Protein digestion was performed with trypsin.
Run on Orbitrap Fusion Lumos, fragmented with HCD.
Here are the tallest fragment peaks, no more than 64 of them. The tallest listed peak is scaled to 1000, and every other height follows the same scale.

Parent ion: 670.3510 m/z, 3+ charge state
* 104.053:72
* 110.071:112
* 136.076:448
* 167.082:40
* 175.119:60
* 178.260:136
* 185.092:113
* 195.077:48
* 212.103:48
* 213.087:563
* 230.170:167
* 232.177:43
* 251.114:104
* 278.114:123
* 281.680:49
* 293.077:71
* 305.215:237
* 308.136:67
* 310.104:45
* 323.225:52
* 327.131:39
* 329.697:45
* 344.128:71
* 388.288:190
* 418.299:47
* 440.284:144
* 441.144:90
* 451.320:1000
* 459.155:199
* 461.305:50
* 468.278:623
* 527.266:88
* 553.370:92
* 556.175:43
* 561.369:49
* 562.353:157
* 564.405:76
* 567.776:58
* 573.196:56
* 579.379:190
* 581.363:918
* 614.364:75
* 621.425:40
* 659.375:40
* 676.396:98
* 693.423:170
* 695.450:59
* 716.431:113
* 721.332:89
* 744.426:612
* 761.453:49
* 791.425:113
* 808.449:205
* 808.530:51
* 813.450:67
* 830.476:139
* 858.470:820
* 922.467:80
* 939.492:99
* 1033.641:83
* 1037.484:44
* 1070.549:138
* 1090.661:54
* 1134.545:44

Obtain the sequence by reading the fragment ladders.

Neutral mass 2008.031 Da (precursor m/z 670.3510, 3+).

y series (read from the C-terminus; start 19.018, water plus a proton):
y1 451.320: +432.302 = K(+304.21)
y2 579.379: +128.059 = Q
y3 693.423: +114.044 = N
y4 808.449: +115.026 = D
y5 939.492: +131.043 = M
Gap from the last y ion to MH+: 1069.55 = unidentified residues

From a start of one proton (1.007), the b ions read from the N-terminal end:
b1 468.278: +467.271 = Y with the terminal +304.21
b2 581.363: +113.085 = L/I
b3 744.426: +163.063 = Y
b4 858.470: +114.044 = N
b6 1070.549: +212.079 = a gap consistent with D + P

So far the sequence reads [TMTpro]-YLYN[gap 212.079]MDNQK[TMTpro], with masses in place of the unread parts. L is written for L/I.

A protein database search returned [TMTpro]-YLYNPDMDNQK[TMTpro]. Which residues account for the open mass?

212.079 = PD (calculated 212.080)
Calculated mass 2008.022 Da; observed 2008.031 Da.

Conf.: firm, 99%
Assignments: 104.053 (immonium M) | 136.076 (immonium Y) | 185.092 (int. PD-CO) | 212.103 (int. NP) | 213.087 (int. PD) | 278.114 (int. YN) | 281.680 (y2-NH3^2+) | 305.215 (whole tag) | 327.131 (int. NPD) | 344.128 (int. PDM) | 440.284 (a1) | 451.320 (y1) | 459.155 (int. PDMD) | 468.278 (b1) | 553.370 (a2) | 561.369 (y2-H2O) | 562.353 (y2-NH3) | 567.776 (y7-NH3^2+) | 573.196 (int. PDMDN) | 579.379 (y2) | 581.363 (b2) | 676.396 (y3-NH3) | 693.423 (y3) | 716.431 (a3) | 744.426 (b3) | 791.425 (y4-NH3) | 808.449 (y4) | 830.476 (a4) | 858.470 (b4) | 922.467 (y5-NH3) | 939.492 (y5) | 1037.484 (y6-NH3) | 1070.549 (b6) | 1134.545 (y7-NH3)